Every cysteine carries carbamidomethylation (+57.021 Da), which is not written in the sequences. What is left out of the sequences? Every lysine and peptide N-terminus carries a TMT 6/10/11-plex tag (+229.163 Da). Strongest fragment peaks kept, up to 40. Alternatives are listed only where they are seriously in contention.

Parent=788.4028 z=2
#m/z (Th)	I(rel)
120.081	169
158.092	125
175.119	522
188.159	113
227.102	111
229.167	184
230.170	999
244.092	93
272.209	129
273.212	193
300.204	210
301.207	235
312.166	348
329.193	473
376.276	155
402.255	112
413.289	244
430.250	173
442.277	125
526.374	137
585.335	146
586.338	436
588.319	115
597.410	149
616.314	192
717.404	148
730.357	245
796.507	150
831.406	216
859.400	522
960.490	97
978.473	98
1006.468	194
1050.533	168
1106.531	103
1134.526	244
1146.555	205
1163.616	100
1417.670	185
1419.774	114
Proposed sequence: AEGENEFQIPGR, probability 99%
Modified residues: only the fixed ones
Monoisotopic mass: 1574.7892 Da
Mass error: +1.2 ppm
Cleavages seen: 9 of 11
Protein match: Spartin (SPG20, A0A0B8S003)
Protein's organism: Sus scrofa
Order not shown by the fragments: G3-E4, P10-G11
Identified fragments: 120.081 F immonium, 158.092 y1-NH3+, 175.119 y1+, 230.170 intact tag, 244.092 internal EN, 273.212 a1+, 301.207 b1+, 312.166 y3-NH3+, 329.193 y3+, 402.255 a2+, 430.250 b2+, 442.277 y4+, 588.319 a4+, 616.314 b4+, 717.404 y6+, 730.357 b5+, 831.406 a6+, 859.400 b6+, 960.490 y8+, 978.473 a7+, 1006.468 b7+, 1106.531 a8+, 1134.526 b8+, 1146.555 y10+

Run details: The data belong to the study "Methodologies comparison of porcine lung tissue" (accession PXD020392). The analysed material came from Sus scrofa domesticus. Sample conditions: material: lung tissue; tmt mix: control and hydrogen sulfide inhalation lung samples; fraction: fraction 4. Digestion was done with trypsin. The fragmentation method was HCD, and the measurements were made on Orbitrap Fusion Lumos.